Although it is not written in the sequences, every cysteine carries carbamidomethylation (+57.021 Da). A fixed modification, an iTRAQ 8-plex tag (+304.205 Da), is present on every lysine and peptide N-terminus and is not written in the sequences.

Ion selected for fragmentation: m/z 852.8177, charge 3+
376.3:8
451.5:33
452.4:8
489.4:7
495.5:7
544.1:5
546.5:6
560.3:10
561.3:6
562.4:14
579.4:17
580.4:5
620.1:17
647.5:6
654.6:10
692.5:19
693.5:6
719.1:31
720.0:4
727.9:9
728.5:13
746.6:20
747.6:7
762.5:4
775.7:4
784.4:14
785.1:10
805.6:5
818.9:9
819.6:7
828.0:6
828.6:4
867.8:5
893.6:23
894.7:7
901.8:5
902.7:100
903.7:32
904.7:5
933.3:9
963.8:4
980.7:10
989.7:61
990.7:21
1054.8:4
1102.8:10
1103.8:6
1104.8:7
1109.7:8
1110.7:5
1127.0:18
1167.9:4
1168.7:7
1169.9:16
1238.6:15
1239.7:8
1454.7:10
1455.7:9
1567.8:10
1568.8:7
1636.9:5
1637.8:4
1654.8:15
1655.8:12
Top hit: ALASVFSEESELSPLLQK (99%)
Mods: only the fixed ones
Calculated monoisotopic mass: 2555.4308 Da
Share of listed intensity explained: 84%
Cleavages seen: 15 of 17
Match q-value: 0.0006
Observed mass: 2555.431 Da
Labelled peaks:
ion	m/z
b(1)	376.3
y(1)	451.5
y(1) isotope	452.4
b(2)	489.4
y(6)(2+)	495.5
b(3)	560.3
y(2)-NH3	562.4
y(2)	579.4
y(2) isotope	580.4
b(9)(2+)	620.1
b(4)	647.5
b(10)-H2O(2+)	654.6
y(3)	692.5
y(3) isotope	693.5
b(11)-H2O(2+)	719.1
b(11)(2+)	727.9
b(5)-H2O	728.5
b(5)	746.6
b(5) isotope	747.6
b(12)(2+)	784.4
y(4)	805.6
b(13)-H2O(2+)	818.9
b(13)(2+)	828.0
b(6)	893.6
b(6) isotope	894.7
y(5)	902.7
y(5) isotope	903.7
b(15)(2+)	933.3
b(16)-H2O(2+) or b(7)	980.7
y(6)	989.7
y(6) isotope	990.7
y(7)	1102.8
y(7) isotope	1103.8
b(8)	1109.7
b(8) isotope	1110.7
b(9)	1238.6
b(9) isotope	1239.7
b(11)	1454.7
b(11) isotope	1455.7
b(12)	1567.8
b(12) isotope	1568.8
b(13)-H2O	1636.9
b(13)-H2O isotope	1637.8
b(13)	1654.8
b(13) isotope	1655.8

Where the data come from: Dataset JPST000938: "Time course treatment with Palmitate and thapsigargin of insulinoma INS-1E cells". Species of origin: Rattus rattus. Conditions of this sample: material: INS-1E insulinoma cells; strain: INS-1E. Proteins were digested with trypsin. Peptides were fragmented with CID and the spectra were recorded on LTQ Orbitrap Velos. Expect fragment mass errors of up to 0.5 m/z.